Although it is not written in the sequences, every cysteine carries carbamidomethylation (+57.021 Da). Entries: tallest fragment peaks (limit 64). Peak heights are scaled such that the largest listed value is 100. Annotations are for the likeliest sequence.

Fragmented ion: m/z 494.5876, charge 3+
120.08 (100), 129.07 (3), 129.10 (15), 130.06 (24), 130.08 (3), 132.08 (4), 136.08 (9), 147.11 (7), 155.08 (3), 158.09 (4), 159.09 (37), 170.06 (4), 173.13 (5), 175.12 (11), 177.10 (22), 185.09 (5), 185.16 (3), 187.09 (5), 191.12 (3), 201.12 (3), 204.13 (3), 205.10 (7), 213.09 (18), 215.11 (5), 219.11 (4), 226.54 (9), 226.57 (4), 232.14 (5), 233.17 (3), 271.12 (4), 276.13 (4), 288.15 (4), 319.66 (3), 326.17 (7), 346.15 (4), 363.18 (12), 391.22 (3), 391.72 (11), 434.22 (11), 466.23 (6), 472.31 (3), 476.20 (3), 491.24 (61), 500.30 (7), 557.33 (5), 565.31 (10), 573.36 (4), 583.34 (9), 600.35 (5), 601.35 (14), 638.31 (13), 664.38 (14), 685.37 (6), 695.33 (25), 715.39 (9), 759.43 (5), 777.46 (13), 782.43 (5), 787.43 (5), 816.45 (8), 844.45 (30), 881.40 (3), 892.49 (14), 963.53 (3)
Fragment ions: y1 (175.12), y2 (232.14), y3 (363.18), y4 (434.22), y5 (491.24), y6 (638.31), y6++ (319.66), y7 (695.33), y8 (881.40), b2 (288.15), b3++ (201.12), b4 (500.30), b5 (601.35), b6 (787.43), b7 (844.45), y1-NH3 (158.09), y2-NH3 (215.11), y3-NH3 (346.15), b2-NH3 (271.12), b5-H2O (583.34), a4 (472.31), a6 (759.43), a7 (816.45), internal GA (129.07), internal GF-CO (177.10), internal GF (205.10), internal FGA (276.13), immonium F (120.08), immonium W (159.09)
Proposed sequence: MRIVTWGFGAMGR [0.99]
PTMs: none; Elemental formula: C66H104N20O15S2; Bond coverage: 11 of 12; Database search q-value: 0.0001; Protein match: Uncharacterized protein (Ferpe_1990, H9UEU5); Taxon: Fervidobacterium pennivorans; Measured neutral mass: 1480.741 Da; Residues whose order the peaks leave open: M1-R2

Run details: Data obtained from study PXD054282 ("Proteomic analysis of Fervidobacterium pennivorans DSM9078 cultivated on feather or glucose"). The sample was prepared from Fervidobacterium pennivorans DSM 9078. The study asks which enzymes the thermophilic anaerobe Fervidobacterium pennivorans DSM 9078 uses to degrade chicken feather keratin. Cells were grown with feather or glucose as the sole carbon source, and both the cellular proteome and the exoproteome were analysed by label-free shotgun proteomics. Experimental condition: strain: DSM 9078; genome: CP003260. For digestion, trypsin was used. Instrument | Orbitrap Exploris 480.